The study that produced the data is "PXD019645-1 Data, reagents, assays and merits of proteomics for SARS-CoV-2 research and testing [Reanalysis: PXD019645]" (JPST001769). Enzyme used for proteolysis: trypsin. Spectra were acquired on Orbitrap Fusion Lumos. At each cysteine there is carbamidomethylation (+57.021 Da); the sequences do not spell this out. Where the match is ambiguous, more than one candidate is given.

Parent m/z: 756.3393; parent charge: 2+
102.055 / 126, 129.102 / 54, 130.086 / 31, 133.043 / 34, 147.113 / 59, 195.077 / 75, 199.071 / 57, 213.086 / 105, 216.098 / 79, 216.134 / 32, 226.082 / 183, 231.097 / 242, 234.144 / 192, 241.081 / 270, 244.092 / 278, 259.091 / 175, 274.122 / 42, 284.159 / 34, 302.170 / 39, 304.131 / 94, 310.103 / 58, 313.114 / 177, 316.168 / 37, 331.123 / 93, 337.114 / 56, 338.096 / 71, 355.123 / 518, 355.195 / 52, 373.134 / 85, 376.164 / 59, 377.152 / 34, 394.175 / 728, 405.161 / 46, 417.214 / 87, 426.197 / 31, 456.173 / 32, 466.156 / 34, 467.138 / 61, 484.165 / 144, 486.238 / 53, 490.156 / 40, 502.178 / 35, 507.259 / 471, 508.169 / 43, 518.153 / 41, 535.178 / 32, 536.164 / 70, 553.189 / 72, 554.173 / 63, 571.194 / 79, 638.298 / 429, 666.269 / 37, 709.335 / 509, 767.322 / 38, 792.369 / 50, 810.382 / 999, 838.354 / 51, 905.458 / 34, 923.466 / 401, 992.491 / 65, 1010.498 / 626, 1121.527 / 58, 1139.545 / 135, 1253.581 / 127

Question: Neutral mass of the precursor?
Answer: Computed: 1510.664 Da. Method: (m/z − 1.00728) × 2.

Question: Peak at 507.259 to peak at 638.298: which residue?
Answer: The difference is 131.039, which corresponds to methionine (M), residue mass 131.040.

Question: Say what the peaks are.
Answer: 102.055 -> a1+, 129.102 -> y1-H2O+, 130.086 -> y1-NH3+, 133.043 -> immonium C(cam), 147.113 -> y1+, 216.098 -> int(EN-CO), 216.134 -> y2-H2O+, 226.082 -> int(EN-H2O), 231.097 -> a2+, 234.144 -> y2+, 241.081 -> b2-H2O+, 244.092 -> int(EN), 259.091 -> b2+, 274.122 -> int(LC), 284.159 -> int(SLT-H2O), 302.170 -> int(SLT), 304.131 -> int(TAM), 313.114 -> int(NES-H2O), 316.168 -> int(AML), 331.123 -> int(NES), 355.123 -> b3-H2O+, 373.134 -> b3+, 376.164 -> y3-H2O+, 377.152 -> y3-NH3+, 394.175 -> y3+, 405.161 -> int(MLC), 417.214 -> int(LTAM), 484.165 -> b4-H2O+, 502.178 -> b4+, 507.259 -> y4+, 571.194 -> b5-H2O+, 638.298 -> y5+, 709.335 -> y6+, 792.369 -> y7-H2O+, 810.382 -> y7+, 905.458 -> y8-H2O+, 923.466 -> y8+, 992.491 -> y9-H2O+, 1010.498 -> y9+, 1121.527 -> y10-H2O+, 1139.545 -> y10+, 1253.581 -> y11+

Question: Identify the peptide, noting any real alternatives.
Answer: EENESLTAMLCSK 0.99

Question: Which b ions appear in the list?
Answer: b2, b3 and b4.

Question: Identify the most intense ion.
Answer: The annotation at m/z 810.382 is y7+, which stands for the last 7 residues (TAMLCSK), charge 1+.

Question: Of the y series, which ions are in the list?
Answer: y1, y2, y3, y4, y5, y6, y7, y8, y9, y10 and y11.

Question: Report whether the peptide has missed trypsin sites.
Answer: Missed sites: 0.